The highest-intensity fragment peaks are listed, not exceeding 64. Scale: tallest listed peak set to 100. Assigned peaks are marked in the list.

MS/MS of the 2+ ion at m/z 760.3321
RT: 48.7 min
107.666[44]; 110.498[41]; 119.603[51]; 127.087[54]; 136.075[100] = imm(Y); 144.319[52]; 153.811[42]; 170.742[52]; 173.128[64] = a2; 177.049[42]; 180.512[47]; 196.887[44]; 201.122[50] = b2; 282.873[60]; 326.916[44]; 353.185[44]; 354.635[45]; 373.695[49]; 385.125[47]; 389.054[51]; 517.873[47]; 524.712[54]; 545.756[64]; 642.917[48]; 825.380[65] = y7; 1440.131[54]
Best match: TVYGGGC[Carbamidomethyl]SEMLM[Oxidation]AK
ID confidence: 35%
Alternative assignments: TVYGGGC[Carbamidomethyl]SEM[Oxidation]LMAK (20%)
The site of the modification is ambiguous.
Neutral mass: 1518.650 Da

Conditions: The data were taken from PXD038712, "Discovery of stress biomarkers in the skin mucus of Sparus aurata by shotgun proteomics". The material is from Sparus aurata. The sample: material: skin mucus; treatment: hypoxia. Proteolysis: trypsin. Mass spectrometer used: Q Exactive.